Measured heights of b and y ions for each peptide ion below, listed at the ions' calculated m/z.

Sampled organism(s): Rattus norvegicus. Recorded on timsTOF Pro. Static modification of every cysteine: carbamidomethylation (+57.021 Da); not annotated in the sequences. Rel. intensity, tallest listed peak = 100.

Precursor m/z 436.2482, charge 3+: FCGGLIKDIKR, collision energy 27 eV
330.214 63 y5(2+)
416.298 64 y3
422.149 62 b4
471.808 44 y8(2+)
500.319 38 y9(2+)
531.325 34 y4
535.233 18 b5
580.334 100 y10(2+)
659.420 83 y5
772.504 55 y6
885.588 24 y7
891.439 19 b8

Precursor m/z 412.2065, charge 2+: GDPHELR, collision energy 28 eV
288.203 100 y2
407.167 58 b4
417.246 75 y3
554.305 56 y4
649.294 40 b6
651.357 12 y5

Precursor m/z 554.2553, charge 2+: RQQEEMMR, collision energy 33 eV
285.167 28 b2
306.159 26 y2
413.226 29 b3
437.200 32 y3
542.268 47 b4
566.242 49 y4
671.311 100 b5
695.285 37 y5
802.351 55 b6
823.344 46 y6
933.392 38 b7
951.402 75 y7

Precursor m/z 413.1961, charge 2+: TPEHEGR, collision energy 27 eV
199.108 72 b2
232.140 100 y2
361.183 53 y3
465.209 41 b4
498.242 90 y4
627.284 100 y5
724.337 70 y6

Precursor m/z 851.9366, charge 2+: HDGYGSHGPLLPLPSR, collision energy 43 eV
473.178 67 b4
682.425 69 y6
754.290 100 b7
811.312 21 b8
949.583 50 y9
1134.533 62 b11
1393.759 42 y13

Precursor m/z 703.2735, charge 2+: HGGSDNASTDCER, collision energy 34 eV
454.168 85 b5
464.192 72 y3
639.248 100 b7
726.280 42 b8
767.299 47 y6
838.336 84 y7
942.355 14 b10
952.379 95 y8
1211.459 26 y11
1268.481 47 y12

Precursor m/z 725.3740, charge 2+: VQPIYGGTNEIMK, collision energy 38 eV
228.134 11 b2
278.153 11 y2
325.187 15 b3
391.237 7 y3
438.271 11 b4
520.280 6 y4
601.334 14 b5
634.323 10 y5
658.356 3 b6
715.377 4 b7
735.371 12 y6
792.392 25 y7
816.425 4 b8
849.413 64 y8
1012.477 100 y9
1059.510 5 b10
1125.561 18 y10
1172.595 5 b11
1222.614 64 y11

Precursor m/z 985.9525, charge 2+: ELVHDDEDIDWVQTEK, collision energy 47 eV
479.261 44 b4
505.262 47 y4
594.288 54 b5
790.409 20 y6
838.358 63 b7
953.385 54 b8
1018.520 78 y8
1133.547 100 y9
1262.590 61 y10
1367.575 76 b11

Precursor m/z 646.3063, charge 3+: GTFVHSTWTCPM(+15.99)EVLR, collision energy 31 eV
380.705 51 y6(2+)
460.720 82 y7(2+)
589.258 100 b10(2+)
629.304 38 b6
730.352 15 b7
760.402 31 y6
920.433 59 y7
1017.479 13 b9
1021.481 33 y8
1177.510 33 b10
1395.640 17 y11